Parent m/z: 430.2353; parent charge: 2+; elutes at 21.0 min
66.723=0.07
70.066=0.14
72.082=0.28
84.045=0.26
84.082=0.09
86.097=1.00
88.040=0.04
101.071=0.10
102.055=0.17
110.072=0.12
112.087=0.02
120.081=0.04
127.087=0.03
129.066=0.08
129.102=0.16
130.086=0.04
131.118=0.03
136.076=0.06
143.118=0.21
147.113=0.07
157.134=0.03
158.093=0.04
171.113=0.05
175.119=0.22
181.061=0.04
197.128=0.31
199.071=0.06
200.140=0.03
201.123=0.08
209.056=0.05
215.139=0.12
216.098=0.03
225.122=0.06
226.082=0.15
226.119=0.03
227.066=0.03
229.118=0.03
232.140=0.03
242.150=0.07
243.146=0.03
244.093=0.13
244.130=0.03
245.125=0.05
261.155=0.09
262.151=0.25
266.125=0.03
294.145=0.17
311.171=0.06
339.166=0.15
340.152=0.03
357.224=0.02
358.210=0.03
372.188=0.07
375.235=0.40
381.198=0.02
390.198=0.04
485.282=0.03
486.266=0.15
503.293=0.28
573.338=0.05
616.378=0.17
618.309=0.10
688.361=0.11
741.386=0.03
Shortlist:
1) ENLQLSR, probability 99%
Chemical formula: C35H62N12O13
Backbone bonds with an ion: 5 of 6
Protein's organism: Myxococcus xanthus
Annotated peaks: 175.119 = y1, 262.151 = y2, 375.235 = y3, 503.293 = y4, 616.378 = y5, 244.093 = b2, 158.093 = y1-17, 245.125 = y2-17, 357.224 = y3-18, 358.210 = y3-17, 485.282 = y4-18, 486.266 = y4-17, 243.146 = y4-18^2, 226.082 = b2-18, 227.066 = b2-17, 339.166 = b3-18, 340.152 = b3-17, 102.055 = a1, 216.098 = a2, 201.123 = internal-LS, 242.150 = internal-LQ, 84.045 = immonium E-18, 86.097 = immonium L/I, 101.071 = immonium Q, 112.087 = immonium R-17

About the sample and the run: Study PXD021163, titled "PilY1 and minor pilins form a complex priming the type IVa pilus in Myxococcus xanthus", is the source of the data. Origin (species): Myxococcus xanthus DK 1622. Recorded for this sample: strain: DK1622 derivative. Peptides were produced with trypsin as the protease. Instrument used: Q Exactive.